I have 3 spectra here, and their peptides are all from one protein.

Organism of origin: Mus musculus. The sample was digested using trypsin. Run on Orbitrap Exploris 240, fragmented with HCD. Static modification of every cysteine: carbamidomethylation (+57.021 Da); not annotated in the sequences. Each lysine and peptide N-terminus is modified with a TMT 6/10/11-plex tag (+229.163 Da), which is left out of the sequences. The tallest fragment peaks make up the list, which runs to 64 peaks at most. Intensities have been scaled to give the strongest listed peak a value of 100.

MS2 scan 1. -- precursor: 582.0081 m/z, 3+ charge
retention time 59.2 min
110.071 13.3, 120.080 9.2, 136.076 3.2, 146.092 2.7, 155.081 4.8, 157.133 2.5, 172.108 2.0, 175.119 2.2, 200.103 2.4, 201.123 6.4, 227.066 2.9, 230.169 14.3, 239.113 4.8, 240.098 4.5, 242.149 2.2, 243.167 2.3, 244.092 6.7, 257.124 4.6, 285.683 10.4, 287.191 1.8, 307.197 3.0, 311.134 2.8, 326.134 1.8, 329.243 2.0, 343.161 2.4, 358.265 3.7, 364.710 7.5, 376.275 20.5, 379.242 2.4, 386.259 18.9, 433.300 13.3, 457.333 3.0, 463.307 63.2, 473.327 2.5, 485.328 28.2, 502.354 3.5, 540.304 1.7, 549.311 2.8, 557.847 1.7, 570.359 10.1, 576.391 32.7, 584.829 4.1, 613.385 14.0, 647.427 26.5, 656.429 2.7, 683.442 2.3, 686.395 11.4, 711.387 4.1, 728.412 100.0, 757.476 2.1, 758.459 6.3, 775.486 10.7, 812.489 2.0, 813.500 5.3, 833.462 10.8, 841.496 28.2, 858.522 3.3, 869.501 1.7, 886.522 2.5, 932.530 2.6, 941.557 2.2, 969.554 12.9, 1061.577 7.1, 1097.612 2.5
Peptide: VLEDFVEIHGK
Reliability: high
Ions assigned: y1 at 376.275 | intact tag at 230.169 | imm H at 110.071 | y2 at 433.300 | b4 at 686.395 | b5 at 833.462 | y3++ at 285.683 | y3 at 570.359 | imm F at 120.080 | b7 at 1061.577 | y1-H2O at 358.265 | b6 at 932.530 | y4 at 683.442 | y5 at 812.489 | b1 at 329.243
Looks chimeric with: GVVQDLQQAISK, charge 3, m/z 582.02; its peaks: b2 at 386.259 | y2 at 463.307 | b3 at 485.328 | y3 at 576.391 | y4 at 647.427 | b5 at 728.412 | y5 at 775.486 | b6 at 841.496

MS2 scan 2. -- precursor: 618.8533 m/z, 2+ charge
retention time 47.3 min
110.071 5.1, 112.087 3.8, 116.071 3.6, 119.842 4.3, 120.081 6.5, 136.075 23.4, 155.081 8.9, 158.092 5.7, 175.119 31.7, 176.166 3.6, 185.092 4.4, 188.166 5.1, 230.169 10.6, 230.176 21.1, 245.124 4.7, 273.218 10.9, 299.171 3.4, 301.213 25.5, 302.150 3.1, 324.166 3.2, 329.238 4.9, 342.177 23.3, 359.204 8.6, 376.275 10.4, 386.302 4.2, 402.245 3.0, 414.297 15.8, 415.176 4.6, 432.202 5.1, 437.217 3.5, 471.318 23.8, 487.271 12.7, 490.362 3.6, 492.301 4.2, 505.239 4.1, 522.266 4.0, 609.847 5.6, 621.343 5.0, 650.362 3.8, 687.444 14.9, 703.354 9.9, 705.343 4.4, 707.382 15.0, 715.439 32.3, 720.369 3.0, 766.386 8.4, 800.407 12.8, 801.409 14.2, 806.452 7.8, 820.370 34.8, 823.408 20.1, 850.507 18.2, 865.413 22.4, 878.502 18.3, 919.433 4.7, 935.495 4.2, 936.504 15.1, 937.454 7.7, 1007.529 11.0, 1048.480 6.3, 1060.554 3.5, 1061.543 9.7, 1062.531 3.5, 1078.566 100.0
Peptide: ALGPFYPSR
Reliability: high
Ions assigned: b5 at 715.439 | y1 at 175.119 | b1 at 301.213 | b3 at 471.318 | imm Y at 136.075 | y3-NH3 at 342.177 | y7 at 823.408 | b6 at 878.502 | a6 at 850.507 | b2 at 414.297 | y8 at 936.504 | a5 at 687.444 | a1 at 273.218 | intact tag at 230.169 | y3 at 359.204 | y6 at 766.386 | imm F at 120.081 | y1-NH3 at 158.092 | prec-H2O++ at 609.847 | y2-NH3 at 245.124 | a2 at 386.302 | y4-NH3 at 505.239 | y4 at 522.266 | imm R-NH3 at 112.087 | int GPF at 302.150

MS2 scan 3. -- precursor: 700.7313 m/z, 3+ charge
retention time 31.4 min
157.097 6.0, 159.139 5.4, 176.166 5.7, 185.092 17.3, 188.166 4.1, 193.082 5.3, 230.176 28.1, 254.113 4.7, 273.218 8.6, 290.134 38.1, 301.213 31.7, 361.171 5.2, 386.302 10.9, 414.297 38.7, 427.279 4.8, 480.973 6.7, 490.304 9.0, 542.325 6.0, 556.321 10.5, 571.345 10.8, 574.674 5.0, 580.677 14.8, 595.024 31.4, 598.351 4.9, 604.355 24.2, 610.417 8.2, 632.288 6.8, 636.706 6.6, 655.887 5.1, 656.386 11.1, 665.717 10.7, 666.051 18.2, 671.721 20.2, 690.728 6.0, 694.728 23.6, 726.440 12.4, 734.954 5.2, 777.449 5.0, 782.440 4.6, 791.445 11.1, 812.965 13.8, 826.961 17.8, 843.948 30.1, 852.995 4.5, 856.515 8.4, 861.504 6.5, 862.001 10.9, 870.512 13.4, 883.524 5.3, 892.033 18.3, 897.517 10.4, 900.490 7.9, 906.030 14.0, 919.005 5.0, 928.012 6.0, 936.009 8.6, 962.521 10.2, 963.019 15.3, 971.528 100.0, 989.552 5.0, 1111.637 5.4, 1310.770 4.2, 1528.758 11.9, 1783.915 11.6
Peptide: AIPVSREEKPSSAPSS
Reliability: high
Ions assigned: y8-H2O at 971.528 | b2 at 414.297 | y3 at 290.134 | b1 at 301.213 | y14++ at 843.948 | prec-H2O+++ at 694.728 | int PS at 185.092 | b13++ at 906.030 | b12++ at 870.512 | b9-NH3++ at 726.440 | a2 at 386.302 | b12-NH3++ at 862.001 | b8++ at 556.321 | b13-NH3++ at 897.517 | a1 at 273.218 | b4 at 610.417 | y15++ at 900.490 | y7 at 632.288 | b12-H2O++ at 861.504 | int PS-CO at 157.097 | b8 at 1111.637 | y2 at 193.082 | b9++ at 734.954 | y4 at 361.171 | y8 at 989.552 | b6++ at 427.279

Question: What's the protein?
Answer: Alpha-crystallin A chain (Cryaa, P24622).

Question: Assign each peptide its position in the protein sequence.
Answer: ALGPFYPSR (13-21), VLEDFVEIHGK (112-122), AIPVSREEKPSSAPSS (181-196).

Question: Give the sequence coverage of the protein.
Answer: The sequence coverage is 36 of 196 residues, equal to 18%.